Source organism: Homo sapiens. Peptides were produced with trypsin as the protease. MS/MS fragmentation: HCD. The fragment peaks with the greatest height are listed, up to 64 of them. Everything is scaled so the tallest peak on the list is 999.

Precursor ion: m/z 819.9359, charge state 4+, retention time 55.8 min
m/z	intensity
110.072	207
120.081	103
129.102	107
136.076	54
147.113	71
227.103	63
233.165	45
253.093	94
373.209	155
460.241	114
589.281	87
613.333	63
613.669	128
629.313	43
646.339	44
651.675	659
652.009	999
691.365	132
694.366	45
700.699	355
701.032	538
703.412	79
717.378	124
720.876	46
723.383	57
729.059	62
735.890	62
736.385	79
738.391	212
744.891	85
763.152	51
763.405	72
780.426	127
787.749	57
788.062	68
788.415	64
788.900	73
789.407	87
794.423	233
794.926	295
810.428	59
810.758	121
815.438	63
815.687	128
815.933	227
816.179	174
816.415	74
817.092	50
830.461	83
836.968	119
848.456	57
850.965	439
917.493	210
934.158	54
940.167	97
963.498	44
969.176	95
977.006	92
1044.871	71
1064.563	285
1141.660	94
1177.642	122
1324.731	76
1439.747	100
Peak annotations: imm(H) (110.07) | imm(F) (120.08) | y(1)-H2O (129.10) | y(1) (147.11) | int PE (227.10) | int HD (253.09) | y(3) (373.21) | y(4) (460.24) | y(5) (589.28) | b(15)+++ (613.33) | b(15)+++ M+1 (613.67) | b(10)-NH3++ (629.31) | b(16)+++ (651.68) | b(16)+++ M+1 (652.01) | b(11)++ (694.37) | b(17)+++ (700.70) | b(17)+++ M+1 (701.03) | y(6) (717.38) | b(12)-H2O++ (735.89) | b(12)-NH3++ (736.39) | b(18)+++ (738.39) | b(12)++ (744.89) | y(13)++ (788.90) | y(13)++ M+1 (789.41) | b(13)++ (794.42) | b(13)++ M+1 (794.93) | p-H2O++++ (815.44) | p-NH3++++ (815.69) | p-NH3++++ M+1 (815.93) | p-NH3++++ M+2 (816.18) | y(7) (830.46) | b(14)++ (850.97) | y(8) (917.49) | b(16)++ (977.01) | y(9) (1064.56) | y(10) (1177.64) | y(11) (1324.73) | y(12) (1439.75)
Proposed sequence: VERRFHFSQSLTVIHDFLFSLKESPEK (confidence 0.99)
Modified residues: none
Molecular formula: C151H230N40O42
Theoretical neutral mass: 3275.7091 Da
Bonds covered: 15 of 26
Precursor neutral mass: 3275.714 Da